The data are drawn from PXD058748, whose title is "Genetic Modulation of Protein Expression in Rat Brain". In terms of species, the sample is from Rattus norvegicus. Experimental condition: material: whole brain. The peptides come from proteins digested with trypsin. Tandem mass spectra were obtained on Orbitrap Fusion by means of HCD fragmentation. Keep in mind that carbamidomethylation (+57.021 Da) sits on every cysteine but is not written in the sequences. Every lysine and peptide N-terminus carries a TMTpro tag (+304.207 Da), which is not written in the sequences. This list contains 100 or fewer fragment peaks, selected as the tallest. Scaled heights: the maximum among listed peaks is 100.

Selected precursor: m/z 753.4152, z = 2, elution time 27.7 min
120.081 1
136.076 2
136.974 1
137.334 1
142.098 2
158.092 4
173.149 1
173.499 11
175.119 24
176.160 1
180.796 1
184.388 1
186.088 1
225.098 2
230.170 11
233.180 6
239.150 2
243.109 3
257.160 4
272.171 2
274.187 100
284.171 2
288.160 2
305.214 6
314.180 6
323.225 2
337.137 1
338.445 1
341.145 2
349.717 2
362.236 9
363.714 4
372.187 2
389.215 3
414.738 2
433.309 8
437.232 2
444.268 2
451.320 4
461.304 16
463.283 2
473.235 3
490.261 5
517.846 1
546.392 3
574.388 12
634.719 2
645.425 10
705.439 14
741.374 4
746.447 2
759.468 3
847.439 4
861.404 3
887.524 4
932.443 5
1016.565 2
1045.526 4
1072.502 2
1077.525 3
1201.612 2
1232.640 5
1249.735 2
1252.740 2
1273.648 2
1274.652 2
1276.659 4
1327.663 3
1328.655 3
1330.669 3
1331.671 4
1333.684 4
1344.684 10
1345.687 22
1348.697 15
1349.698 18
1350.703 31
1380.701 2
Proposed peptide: GVIANQETDVR (secure, 99%)
Modifications: only the fixed ones
Formula: C57[13C]7H109N17[15N]2O22
Theoretical neutral mass: 1504.8170 Da
Mass error: -0.8 ppm
Bond coverage: 10 of 10
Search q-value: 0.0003
Order not fixed by the main ion series: none
Interpreted peaks:
158.092,y1-17
175.119,y1
186.088,internal AN
243.109,internal NQ
257.160,y2-17
274.187,y2
305.214,intact tag
362.236,b1
372.187,y3-17
389.215,y3
433.309,a2
461.304,b2
473.235,y4-17
490.261,y4
546.392,a3
574.388,b3
645.425,b4
759.468,b5
861.404,y7
887.524,b6
932.443,y8
1016.565,b7
1045.526,y9
1232.640,b9